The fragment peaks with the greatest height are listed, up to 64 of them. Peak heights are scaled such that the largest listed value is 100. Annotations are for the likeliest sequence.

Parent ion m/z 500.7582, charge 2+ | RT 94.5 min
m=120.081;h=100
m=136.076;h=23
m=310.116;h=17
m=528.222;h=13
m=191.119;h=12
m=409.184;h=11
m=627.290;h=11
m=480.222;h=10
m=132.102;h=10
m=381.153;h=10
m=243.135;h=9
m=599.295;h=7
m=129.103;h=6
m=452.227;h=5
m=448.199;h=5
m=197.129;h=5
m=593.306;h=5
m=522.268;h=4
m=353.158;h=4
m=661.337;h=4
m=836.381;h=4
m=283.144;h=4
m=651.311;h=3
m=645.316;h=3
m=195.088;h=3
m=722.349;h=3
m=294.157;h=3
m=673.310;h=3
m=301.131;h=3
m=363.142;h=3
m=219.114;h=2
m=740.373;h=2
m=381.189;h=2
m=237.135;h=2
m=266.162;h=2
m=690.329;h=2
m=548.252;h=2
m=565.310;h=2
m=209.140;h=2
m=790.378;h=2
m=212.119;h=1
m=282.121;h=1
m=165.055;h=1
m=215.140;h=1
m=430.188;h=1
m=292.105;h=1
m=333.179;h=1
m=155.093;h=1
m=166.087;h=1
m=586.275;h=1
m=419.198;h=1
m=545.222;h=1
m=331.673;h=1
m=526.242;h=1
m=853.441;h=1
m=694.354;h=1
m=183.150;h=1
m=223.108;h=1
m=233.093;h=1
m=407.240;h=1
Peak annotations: 132.102 y1 | 853.441 y8 | 219.114 b2 | 528.222 b5 | 627.290 b6 | 740.373 b7 | 243.135 y2-H2O | 191.119 a2 | 599.295 a6 | 195.088 internal GH | 209.140 internal HV-CO | 237.135 internal HV | 294.157 internal GHV | 310.116 internal DGH | 381.153 internal ADGH | 407.240 internal GHVL | 409.184 internal DGHV | 120.081 Imm-F
Putative IDs:
1. FADGHVLEL [75%]
2. ENHFVIEI [25%]
More than one sequence is compatible with the scan.

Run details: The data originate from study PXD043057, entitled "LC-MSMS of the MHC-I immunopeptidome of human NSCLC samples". This sample is of Homo sapiens origin. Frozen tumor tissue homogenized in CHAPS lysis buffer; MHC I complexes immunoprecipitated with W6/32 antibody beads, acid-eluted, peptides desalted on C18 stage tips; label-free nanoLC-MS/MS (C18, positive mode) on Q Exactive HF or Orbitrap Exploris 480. Sample conditions: material: lung tumor tissue; clinical group: non-small cell lung carcinoma; extract: MHC class I immunoprecipitation (W6/32), eluted peptides. Protease: none.